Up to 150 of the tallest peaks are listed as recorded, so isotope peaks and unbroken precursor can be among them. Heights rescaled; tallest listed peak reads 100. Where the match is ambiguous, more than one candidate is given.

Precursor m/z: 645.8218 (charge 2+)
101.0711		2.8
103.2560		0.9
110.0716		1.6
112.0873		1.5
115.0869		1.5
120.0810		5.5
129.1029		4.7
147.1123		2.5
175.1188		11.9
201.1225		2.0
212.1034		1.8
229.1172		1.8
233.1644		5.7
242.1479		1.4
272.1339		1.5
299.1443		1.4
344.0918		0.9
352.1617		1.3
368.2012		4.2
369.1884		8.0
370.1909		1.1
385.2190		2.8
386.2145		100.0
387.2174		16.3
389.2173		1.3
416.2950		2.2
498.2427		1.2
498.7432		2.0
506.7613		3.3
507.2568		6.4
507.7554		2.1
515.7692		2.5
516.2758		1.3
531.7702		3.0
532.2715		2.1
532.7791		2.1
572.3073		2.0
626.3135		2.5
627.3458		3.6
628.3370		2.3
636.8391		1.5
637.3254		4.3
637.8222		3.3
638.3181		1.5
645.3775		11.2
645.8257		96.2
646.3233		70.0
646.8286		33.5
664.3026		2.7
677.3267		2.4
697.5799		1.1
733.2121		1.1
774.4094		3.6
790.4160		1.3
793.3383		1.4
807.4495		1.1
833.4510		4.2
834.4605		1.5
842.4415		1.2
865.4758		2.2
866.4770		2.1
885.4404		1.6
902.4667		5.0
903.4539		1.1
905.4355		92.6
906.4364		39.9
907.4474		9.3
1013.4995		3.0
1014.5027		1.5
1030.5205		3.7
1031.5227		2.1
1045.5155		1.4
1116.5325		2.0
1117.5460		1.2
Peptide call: VERLEYDPNR 80%; else VERIEYDPNR 10%
Measured neutral mass: 1289.629 Da
Fragment ions, assuming the first:
112.0873 → imm(R-NH3)
175.1188 → y1
201.1225 → a2
212.1034 → internal-PN
229.1172 → b2
272.1339 → y2-NH3
368.2012 → y3-H2O
369.1884 → y3-NH3
370.1909 → y3-NH3 iso1
385.2190 → b3
386.2145 → y3
387.2174 → y3 iso1
531.7702 → y8 2+
532.2715 → y8 2+ iso1
627.3458 → b5
645.8257 → precursor 2+
646.3233 → precursor 2+ iso1
646.8286 → precursor 2+ iso2
664.3026 → y5
790.4160 → b6
905.4355 → b7
906.4364 → b7 iso1
907.4474 → b7 iso2
1116.5325 → b9

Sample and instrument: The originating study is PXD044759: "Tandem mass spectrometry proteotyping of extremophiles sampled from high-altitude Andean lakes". Cells grown in liquid culture; proteins loaded on SP3 beads, reduced, alkylated and trypsin-digested; peptides analysed by shotgun LC-MS/MS on a Q Exactive HF. Protease: trypsin. Mass spectrometer used: Q Exactive HF.